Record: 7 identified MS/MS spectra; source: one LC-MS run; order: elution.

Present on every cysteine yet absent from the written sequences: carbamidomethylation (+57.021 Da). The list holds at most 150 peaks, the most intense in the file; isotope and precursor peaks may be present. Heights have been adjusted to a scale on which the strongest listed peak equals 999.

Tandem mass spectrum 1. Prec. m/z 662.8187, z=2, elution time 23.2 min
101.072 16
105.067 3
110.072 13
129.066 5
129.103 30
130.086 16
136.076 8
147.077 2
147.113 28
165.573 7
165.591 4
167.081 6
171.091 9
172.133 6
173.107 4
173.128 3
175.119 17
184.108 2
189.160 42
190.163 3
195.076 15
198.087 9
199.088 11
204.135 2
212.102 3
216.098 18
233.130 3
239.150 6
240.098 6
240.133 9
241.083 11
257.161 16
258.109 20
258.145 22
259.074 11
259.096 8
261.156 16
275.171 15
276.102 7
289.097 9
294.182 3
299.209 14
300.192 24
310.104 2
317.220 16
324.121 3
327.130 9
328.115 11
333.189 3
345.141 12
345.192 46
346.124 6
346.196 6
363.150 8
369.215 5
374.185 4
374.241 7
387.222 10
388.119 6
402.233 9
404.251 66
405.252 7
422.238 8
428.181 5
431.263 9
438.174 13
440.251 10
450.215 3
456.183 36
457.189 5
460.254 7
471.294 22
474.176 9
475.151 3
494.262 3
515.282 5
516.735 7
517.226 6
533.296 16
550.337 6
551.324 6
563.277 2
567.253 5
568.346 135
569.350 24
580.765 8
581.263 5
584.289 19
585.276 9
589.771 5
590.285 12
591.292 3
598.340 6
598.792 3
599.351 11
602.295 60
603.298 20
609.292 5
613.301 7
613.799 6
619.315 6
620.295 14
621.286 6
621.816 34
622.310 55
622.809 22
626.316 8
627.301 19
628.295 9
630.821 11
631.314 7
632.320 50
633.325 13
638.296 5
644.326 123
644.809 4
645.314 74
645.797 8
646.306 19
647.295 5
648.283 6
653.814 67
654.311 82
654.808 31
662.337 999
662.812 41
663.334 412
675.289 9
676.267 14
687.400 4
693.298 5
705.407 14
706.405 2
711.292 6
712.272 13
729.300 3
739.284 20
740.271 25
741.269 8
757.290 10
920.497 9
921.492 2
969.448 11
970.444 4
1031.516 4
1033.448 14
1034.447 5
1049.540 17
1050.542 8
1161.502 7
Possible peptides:
- QM[Oxidation]ESQHPPVQK - almost certain
Bonds covered: 9 of 10
Protein match: Nuclear pore complex protein Nup153 (NUP153, A0A8V0YGY2)
Observed mass: 1323.623 Da
Fragment matches:
a1+: 101.07
imm. H: 110.07
y1-H2O+: 129.10
y1-NH3+: 130.09
y1+: 147.11
b2-CH4SO+: 212.10
y2-H2O+: 257.16
y2-NH3+: 258.15
b2-NH3+: 259.07
y2+: 275.17
b2+: 276.10
PPV internal: 294.18
ESQ-H2O internal: 327.13
ESQ internal: 345.14
y3+: 374.24
b3-NH3+: 388.12
PPVQ internal: 422.24
b4-CH4SO+: 428.18
y4+: 471.29
b4-NH3+: 475.15
b9-H2O++: 516.74
b9-NH3++: 517.23
y5-NH3+: 551.32
y5+: 568.35
y5+ iso1: 569.35
b10-H2O++: 580.77
b10-H2O++ iso1: 581.26
b10++: 589.77
y10++: 598.79
p-CH4SO++: 630.82
p-H2O++: 653.81
p-NH3++: 654.31
p-NH3++ iso1: 654.81
b6-CH4SO+: 693.30
y6+: 705.41
y6+ iso1: 706.41
a6+: 729.30
b6-H2O+: 739.28
b6-NH3+: 740.27
b6-NH3+ iso1: 741.27
b6+: 757.29
y8+: 920.50
b9-NH3+: 1033.45
b9-NH3+ iso1: 1034.45
y9+: 1049.54
y9+ iso1: 1050.54
b10-NH3+: 1161.50

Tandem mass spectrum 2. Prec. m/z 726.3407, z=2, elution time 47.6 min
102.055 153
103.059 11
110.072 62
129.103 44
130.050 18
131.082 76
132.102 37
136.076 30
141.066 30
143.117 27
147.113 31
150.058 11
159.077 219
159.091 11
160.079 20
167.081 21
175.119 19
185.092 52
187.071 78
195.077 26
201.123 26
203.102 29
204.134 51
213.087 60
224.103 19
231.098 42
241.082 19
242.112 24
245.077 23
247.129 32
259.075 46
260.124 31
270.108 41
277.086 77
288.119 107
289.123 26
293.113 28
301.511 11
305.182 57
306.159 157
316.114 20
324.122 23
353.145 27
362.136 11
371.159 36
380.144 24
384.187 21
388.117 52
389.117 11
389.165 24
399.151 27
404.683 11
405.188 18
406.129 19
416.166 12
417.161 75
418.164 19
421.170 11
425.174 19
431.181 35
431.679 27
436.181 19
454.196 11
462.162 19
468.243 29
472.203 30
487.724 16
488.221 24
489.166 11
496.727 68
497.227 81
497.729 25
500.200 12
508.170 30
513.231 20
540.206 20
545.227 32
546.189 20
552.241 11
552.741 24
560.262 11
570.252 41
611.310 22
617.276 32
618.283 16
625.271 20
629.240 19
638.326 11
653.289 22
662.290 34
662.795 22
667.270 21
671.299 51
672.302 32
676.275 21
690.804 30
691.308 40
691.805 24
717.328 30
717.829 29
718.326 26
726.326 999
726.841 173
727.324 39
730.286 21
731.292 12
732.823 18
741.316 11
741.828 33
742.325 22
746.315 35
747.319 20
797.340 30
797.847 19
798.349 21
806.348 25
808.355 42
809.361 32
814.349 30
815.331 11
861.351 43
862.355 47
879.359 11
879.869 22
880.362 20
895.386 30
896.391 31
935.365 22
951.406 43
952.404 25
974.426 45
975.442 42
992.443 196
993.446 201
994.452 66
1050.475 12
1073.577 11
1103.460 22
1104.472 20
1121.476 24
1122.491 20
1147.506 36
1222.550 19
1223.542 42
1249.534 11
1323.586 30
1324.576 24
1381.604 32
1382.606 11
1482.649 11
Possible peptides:
- KGDTVHCWYTGK - highly likely
Bonds covered: 8 of 11
Observed mass: 1450.667 Da
Fragment matches:
imm. H: 110.07
y1-H2O+: 129.10
imm. Y: 136.08
y1+: 147.11
imm. W: 159.09
y2+: 204.13
y3+: 305.18
b4-H2O+: 384.19
y4+: 468.24
y10-NH3++: 625.27
b6+: 638.33
b11++: 653.29
y11++: 662.29
y11++ iso1: 662.80
p-H2O++: 717.33
p-H2O++ iso1: 717.83
p-H2O++ iso2: 718.33
y6-NH3+: 797.34
y6-NH3+ iso1: 798.35
y6+: 814.35
y7+: 951.41
y7+ iso1: 952.40
y8+: 1050.48
b9+: 1147.51
y10-NH3+: 1249.53
y11+: 1323.59

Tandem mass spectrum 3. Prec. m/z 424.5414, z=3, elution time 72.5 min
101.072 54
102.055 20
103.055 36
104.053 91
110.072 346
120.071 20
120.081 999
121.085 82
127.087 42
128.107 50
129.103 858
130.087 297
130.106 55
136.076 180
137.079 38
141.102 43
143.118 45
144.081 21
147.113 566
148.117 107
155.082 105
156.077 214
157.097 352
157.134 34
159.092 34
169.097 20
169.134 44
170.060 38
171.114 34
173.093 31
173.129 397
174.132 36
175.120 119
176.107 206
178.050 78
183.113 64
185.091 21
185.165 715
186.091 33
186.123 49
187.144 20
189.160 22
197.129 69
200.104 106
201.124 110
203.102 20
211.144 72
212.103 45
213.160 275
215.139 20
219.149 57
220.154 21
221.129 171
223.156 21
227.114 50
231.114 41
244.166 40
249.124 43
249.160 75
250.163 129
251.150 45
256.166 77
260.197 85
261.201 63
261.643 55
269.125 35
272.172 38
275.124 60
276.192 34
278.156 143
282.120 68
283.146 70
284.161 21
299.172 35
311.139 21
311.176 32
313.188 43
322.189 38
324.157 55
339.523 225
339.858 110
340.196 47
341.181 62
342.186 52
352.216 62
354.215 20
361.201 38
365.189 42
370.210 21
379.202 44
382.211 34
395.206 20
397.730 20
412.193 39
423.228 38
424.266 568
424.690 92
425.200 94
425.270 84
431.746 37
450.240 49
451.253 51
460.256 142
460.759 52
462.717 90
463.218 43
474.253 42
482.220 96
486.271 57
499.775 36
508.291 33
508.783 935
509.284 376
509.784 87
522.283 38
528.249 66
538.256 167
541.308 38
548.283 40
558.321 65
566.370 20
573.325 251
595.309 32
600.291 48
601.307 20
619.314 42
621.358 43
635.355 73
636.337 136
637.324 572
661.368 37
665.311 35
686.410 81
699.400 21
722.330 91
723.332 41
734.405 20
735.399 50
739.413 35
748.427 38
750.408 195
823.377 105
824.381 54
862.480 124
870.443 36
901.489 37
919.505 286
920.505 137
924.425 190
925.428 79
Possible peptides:
- FTVTTGHYSMK - almost certain
Bonds covered: 9 of 10
Protein match: Trafficking protein particle complex subunit 10 (TRAPPC10, A0A8V0Y733)
Observed mass: 1270.602 Da
Fragment matches:
imm. M: 104.05
imm. H: 110.07
imm. F: 120.08
imm. F iso1: 121.09
y1-H2O+: 129.10
y1-NH3+: 130.09
y1-H2O+ iso1: 130.11
imm. Y: 136.08
imm. Y iso1: 137.08
y1+: 147.11
y1+ iso1: 148.12
a2+: 221.13
b2-H2O+: 231.11
b2+: 249.12
y2+: 278.16
y5-H2O++: 324.16
y3+: 365.19
y7++: 412.19
y8++: 462.72
y8++ iso1: 463.22
y4+: 528.25
y5+: 665.31
y6+: 722.33
y6+ iso1: 723.33
y7+: 823.38
y7+ iso1: 824.38
y8+: 924.43
y8+ iso1: 925.43

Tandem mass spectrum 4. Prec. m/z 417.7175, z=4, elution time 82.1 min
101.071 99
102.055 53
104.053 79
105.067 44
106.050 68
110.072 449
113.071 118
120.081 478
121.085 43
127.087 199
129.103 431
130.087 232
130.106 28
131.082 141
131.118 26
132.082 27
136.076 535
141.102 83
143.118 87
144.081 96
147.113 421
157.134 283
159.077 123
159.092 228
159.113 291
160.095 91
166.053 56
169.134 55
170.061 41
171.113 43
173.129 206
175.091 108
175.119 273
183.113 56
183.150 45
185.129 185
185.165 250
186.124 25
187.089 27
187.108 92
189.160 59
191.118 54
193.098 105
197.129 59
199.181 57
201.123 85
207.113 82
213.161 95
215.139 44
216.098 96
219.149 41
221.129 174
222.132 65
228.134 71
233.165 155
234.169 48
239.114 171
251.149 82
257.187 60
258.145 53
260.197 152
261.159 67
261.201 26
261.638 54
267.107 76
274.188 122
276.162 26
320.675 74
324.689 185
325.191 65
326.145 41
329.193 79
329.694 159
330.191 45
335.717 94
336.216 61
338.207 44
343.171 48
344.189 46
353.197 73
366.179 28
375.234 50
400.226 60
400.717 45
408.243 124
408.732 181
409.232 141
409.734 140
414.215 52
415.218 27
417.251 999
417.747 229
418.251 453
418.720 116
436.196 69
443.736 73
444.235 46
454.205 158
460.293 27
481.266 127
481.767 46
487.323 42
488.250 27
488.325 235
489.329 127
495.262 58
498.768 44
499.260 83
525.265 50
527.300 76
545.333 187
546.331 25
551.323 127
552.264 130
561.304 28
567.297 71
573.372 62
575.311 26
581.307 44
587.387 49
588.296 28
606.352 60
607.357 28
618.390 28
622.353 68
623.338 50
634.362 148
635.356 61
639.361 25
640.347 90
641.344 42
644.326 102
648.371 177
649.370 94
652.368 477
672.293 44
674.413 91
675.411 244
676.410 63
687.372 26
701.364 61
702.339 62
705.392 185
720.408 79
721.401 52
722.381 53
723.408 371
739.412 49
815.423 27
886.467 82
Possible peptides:
- THSQLSQFVHEVQK - almost certain
Bonds covered: 7 of 13
Protein match: ATP-dependent DNA helicase DDX11 (DDX11, A0A8V0YLC1)
Observed mass: 1666.841 Da
Fragment matches:
imm. Q: 101.07
imm. E: 102.06
imm. H: 110.07
imm. F: 120.08
imm. F iso1: 121.09
y1-H2O+: 129.10
y1-NH3+: 130.09
y1-H2O+ iso1: 130.11
y1+: 147.11
b2+: 239.11
y2-NH3+: 258.15
y5++: 320.68
b3+: 326.15
VHE internal: 366.18
b4-H2O+: 436.20
b4+: 454.21
y8-H2O++: 498.77
y8-NH3++: 499.26
b5+: 567.30
y5+: 640.35
y6-H2O+: 721.40
y6-NH3+: 722.38
y6+: 739.41

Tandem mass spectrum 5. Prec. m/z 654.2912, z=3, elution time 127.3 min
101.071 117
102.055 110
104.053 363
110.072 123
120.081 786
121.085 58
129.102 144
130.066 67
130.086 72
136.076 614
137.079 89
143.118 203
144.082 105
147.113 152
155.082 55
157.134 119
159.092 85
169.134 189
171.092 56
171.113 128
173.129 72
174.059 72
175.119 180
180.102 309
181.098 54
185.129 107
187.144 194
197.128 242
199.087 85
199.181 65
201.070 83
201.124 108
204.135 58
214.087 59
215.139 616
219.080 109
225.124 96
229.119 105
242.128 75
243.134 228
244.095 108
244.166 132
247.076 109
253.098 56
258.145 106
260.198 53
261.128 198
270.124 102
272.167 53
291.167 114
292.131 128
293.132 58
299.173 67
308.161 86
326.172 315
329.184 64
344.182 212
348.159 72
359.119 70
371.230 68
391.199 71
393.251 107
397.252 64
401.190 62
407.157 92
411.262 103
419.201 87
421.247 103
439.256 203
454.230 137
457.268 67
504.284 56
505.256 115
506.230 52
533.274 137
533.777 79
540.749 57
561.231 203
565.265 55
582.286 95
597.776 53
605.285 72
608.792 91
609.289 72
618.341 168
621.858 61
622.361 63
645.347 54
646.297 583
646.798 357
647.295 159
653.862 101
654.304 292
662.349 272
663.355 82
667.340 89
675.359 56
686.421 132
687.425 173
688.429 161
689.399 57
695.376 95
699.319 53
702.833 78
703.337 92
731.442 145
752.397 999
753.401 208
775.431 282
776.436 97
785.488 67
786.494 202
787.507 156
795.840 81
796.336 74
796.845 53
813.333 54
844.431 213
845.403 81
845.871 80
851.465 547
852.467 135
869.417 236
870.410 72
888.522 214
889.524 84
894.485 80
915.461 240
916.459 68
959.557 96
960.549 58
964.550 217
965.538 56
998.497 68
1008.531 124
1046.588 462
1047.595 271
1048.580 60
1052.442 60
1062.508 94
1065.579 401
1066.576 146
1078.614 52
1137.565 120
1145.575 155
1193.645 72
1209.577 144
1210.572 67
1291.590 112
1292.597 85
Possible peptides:
- MDGGEYVFM[Oxidation]AGEFNHLK - highly likely
Bonds covered: 8 of 16
Protein match: 2,4-dienoyl-CoA reductase [(3E)-enoyl-CoA-producing], mitochondrial (DECR1, A0A8V0YG03)
Observed mass: 1959.852 Da
Fragment matches:
imm. E: 102.06
imm. M: 104.05
imm. H: 110.07
imm. F: 120.08
imm. F iso1: 121.09
y1-H2O+: 129.10
y1-NH3+: 130.09
imm. Y: 136.08
imm. Y iso1: 137.08
y1+: 147.11
a2+: 219.08
b2+: 247.08
y2+: 260.20
y3+: 397.25
y10++: 605.29
y7+: 844.43
y8+: 915.46
y8+ iso1: 916.46
y9+: 1062.51
y10-CH4SO+: 1145.58
y10+: 1209.58
y10+ iso1: 1210.57
Probable second peptide in the scan: ELTLVGLQYSGK/2 at m/z 654.36, with y2+ 204.14, b2+ 243.13, y3+ 291.17, b3+ 344.18, y4+ 454.23, b4+ 457.27, y5+ 582.29, y6+ 695.38, y7+ 752.40, y8+ 851.47, y9+ 964.55

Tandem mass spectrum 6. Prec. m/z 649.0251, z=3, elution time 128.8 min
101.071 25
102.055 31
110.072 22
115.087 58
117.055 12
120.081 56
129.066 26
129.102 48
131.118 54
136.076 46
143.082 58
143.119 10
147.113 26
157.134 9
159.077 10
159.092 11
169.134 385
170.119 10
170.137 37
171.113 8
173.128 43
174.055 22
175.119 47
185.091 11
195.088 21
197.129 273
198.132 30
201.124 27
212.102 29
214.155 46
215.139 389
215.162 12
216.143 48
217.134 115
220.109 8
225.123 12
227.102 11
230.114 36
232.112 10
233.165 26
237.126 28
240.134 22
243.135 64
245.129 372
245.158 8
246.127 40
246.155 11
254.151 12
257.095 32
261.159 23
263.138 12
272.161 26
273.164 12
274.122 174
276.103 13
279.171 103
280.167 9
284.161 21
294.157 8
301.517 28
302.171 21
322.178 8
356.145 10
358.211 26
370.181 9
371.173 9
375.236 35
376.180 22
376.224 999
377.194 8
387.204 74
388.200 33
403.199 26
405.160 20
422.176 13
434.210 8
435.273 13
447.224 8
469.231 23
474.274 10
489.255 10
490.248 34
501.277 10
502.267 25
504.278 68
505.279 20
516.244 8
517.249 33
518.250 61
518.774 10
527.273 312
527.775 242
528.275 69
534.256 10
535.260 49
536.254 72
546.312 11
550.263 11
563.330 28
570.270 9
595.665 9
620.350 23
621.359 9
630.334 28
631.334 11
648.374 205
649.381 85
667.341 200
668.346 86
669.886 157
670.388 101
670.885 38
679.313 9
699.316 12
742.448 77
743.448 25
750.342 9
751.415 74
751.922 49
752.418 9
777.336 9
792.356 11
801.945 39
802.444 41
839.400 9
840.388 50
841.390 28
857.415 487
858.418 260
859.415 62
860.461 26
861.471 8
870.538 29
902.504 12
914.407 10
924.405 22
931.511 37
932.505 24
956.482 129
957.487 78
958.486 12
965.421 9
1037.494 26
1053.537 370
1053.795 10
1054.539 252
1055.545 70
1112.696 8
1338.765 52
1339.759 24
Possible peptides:
- AASLTYPEELKPVLSQAK - highly likely
Bonds covered: 8 of 17
Protein match: Telomere-associated protein RIF1 (RIF1, E1C2U2)
Observed mass: 1944.053 Da
Fragment matches:
imm. Q: 101.07
imm. E: 102.06
a2+: 115.09
y1-H2O+: 129.10
imm. Y: 136.08
b2+: 143.08
y1+: 147.11
y2-NH3+: 201.12
b3-H2O+: 212.10
b3+: 230.11
y12++: 669.89
y12++ iso1: 670.39
y12++ iso2: 670.89
y7+: 742.45
y7+ iso1: 743.45
y13++: 751.42
y13++ iso1: 751.92
y13++ iso2: 752.42
y14++: 801.95
y14++ iso1: 802.44
y8+: 870.54
y12+: 1338.77
y12+ iso1: 1339.76

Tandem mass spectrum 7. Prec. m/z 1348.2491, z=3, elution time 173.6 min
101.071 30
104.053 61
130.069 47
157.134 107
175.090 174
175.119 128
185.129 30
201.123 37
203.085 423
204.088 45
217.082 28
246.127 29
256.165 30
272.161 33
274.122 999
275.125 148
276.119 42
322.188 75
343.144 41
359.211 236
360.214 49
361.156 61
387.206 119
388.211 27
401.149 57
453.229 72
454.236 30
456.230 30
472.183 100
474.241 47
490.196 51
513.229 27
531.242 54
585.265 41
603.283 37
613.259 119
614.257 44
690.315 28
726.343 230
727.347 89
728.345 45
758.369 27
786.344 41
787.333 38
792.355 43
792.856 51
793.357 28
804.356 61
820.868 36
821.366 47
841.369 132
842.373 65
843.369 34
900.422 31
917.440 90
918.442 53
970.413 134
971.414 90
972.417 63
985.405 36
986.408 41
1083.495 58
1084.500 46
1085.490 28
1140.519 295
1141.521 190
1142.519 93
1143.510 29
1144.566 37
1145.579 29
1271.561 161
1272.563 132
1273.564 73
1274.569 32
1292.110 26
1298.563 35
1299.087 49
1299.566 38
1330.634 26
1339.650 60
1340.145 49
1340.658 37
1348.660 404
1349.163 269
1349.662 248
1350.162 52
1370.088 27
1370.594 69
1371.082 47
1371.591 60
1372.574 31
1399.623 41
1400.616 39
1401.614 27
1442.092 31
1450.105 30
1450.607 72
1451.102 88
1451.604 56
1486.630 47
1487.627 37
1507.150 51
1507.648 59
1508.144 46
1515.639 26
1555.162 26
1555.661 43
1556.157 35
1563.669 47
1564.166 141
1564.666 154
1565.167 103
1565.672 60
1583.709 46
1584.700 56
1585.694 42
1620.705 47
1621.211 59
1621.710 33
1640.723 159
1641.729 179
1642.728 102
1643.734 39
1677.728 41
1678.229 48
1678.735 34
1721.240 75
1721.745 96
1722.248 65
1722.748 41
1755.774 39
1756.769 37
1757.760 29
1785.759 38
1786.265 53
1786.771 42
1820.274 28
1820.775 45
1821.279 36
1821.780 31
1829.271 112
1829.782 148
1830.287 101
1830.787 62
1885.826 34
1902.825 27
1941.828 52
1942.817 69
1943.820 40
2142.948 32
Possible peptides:
- MAAISESNINLCGSHCGVSIGEDGPSQMGLEDLCMFR - highly likely
Bonds covered: 24 of 36
Protein match: Transketolase (TKT, F1P1A5)
Observed mass: 4041.725 Da
Fragment matches:
imm. Q: 101.07
imm. M: 104.05
AI-CO internal: 157.13
a2+: 175.09
y1+: 175.12
AI internal: 185.13
IS internal: 201.12
b2+: 203.09
b2+ iso1: 204.09
SE internal: 217.08
a3+: 246.13
AAI internal: 256.17
AIS internal: 272.16
b3+: 274.12
b3+ iso1: 275.13
y2+: 322.19
a4+: 359.21
a4+ iso1: 360.21
b4+: 387.21
b4+ iso1: 388.21
y3+: 453.23
y3+ iso1: 454.24
b5-H2O+: 456.23
b5+: 474.24
b6-H2O+: 585.27
b6+: 603.28
y4+: 613.26
y4+ iso1: 614.26
b7+: 690.32
y5+: 726.34
y5+ iso1: 727.35
y5+ iso2: 728.35
b8-H2O+: 786.34
b8-NH3+: 787.33
y13++: 792.36
y13++ iso1: 792.86
y13++ iso2: 793.36
b8+: 804.36
y14++: 820.87
y14++ iso1: 821.37
y6+: 841.37
y6+ iso1: 842.37
y6+ iso2: 843.37
b9-NH3+: 900.42
b9+: 917.44
b9+ iso1: 918.44
y7+: 970.41
y7+ iso1: 971.41
y7+ iso2: 972.42
y8+: 1083.50
y8+ iso1: 1084.50
y9+: 1140.52
y9+ iso1: 1141.52
y9+ iso2: 1142.52
b11+: 1144.57
b11+ iso1: 1145.58
y10+: 1271.56
y10+ iso1: 1272.56
y10+ iso2: 1273.56
y10+ iso3: 1274.57
y25++: 1370.09
y25++ iso1: 1370.59
y11+: 1399.62
y11+ iso1: 1400.62
y11+ iso2: 1401.61
y26++: 1450.11
y26++ iso1: 1450.61
y26++ iso2: 1451.10
y26++ iso3: 1451.60
y28-NH3++: 1555.16
y28-NH3++ iso1: 1555.66
y28-NH3++ iso2: 1556.16
y28++: 1563.67
y28++ iso1: 1564.17
y28++ iso2: 1564.67
y28++ iso3: 1565.17
y13+: 1583.71
y13+ iso1: 1584.70
y13+ iso2: 1585.69
y14+: 1640.72
y14+ iso1: 1641.73
y14+ iso2: 1642.73
y14+ iso3: 1643.73
y33-NH3++: 1820.27
y33-NH3++ iso1: 1820.78
y33-NH3++ iso2: 1821.28
y33-NH3++ iso3: 1821.78
y17+: 1941.83
y17+ iso1: 1942.82
y17+ iso2: 1943.82

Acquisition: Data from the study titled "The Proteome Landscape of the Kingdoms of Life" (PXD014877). Recorded for this sample: organism: Gallus gallus; fraction: high-pH fraction 7. Protein cleavage by trypsin. Peptides were fragmented with HCD and the spectra were recorded on Q Exactive.